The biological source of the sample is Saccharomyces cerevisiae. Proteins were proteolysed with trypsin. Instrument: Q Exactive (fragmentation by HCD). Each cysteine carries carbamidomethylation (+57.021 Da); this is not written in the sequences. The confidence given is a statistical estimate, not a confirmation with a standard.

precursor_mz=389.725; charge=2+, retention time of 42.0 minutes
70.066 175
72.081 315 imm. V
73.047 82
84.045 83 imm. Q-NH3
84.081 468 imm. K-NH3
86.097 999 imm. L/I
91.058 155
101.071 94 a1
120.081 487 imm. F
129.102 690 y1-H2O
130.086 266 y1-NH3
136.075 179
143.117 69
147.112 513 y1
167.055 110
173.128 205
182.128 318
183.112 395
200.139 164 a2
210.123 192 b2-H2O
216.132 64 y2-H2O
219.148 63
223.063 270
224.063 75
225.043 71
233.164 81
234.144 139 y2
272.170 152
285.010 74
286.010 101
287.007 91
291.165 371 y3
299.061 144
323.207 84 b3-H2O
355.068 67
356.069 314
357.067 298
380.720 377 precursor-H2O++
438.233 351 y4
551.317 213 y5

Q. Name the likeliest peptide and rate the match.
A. QVLFGSK (0.99)

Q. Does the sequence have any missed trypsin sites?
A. It has none.

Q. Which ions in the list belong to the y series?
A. y1, y2, y3, y4 and y5.

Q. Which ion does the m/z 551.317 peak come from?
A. The ion y5 gives the peak at m/z 551.317; it corresponds to the last 5 residues (LFGSK), charge 1+.

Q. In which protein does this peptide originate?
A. Uncharacterized protein YBR053C (YBR053C, P38235), residues 108 to 114.